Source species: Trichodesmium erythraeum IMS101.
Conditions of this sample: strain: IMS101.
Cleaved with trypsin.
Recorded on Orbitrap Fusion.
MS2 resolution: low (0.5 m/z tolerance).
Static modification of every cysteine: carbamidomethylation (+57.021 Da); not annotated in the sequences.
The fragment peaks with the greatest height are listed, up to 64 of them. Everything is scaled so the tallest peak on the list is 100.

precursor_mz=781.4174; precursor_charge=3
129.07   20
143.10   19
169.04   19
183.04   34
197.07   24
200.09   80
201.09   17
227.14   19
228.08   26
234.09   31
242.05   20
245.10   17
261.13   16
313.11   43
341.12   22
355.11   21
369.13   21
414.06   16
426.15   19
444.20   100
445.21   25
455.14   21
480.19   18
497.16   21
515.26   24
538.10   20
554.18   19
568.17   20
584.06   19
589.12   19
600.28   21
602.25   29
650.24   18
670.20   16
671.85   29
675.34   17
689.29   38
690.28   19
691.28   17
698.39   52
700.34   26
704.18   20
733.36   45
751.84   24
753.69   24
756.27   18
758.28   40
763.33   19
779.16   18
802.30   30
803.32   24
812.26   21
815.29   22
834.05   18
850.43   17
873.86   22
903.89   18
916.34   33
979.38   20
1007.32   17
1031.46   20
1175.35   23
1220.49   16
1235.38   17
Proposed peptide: AQLLAAVIEAQGM(ox)NNLSSAPLSK
Est. probability: 99%
Modifications: oxidation on M13
Chemical formula: C100H172N28O34S
Precursor error: -0.3 ppm
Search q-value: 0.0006
Source protein: Rho termination factor-like (Tery_0018, Q11AD2)
Taxon: Trichodesmium erythraeum
Precursor neutral mass: 2341.230 Da
Residues whose order the peaks leave open: A1-Q2, L4-A6, V7-G12, M13-N14, P20-L21, S22-K23
Peak labels: 129.07 [y1-H2O]; 183.04 [b2-NH3]; 200.09 [b2]; 234.09 [y2]; 313.11 [b3]; 426.15 [b4 or y4-H2O]; 444.20 [y4]; 445.21 [y4 iso1]; 480.19 [b5-NH3]; 497.16 [b5 or y5-H2O]; 515.26 [y5]; 568.17 [b6]; 589.12 [y11²⁺]; 602.25 [y6]; 689.29 [y7]; 690.28 [y7 iso1]; 802.30 [y8]; 916.34 [y9]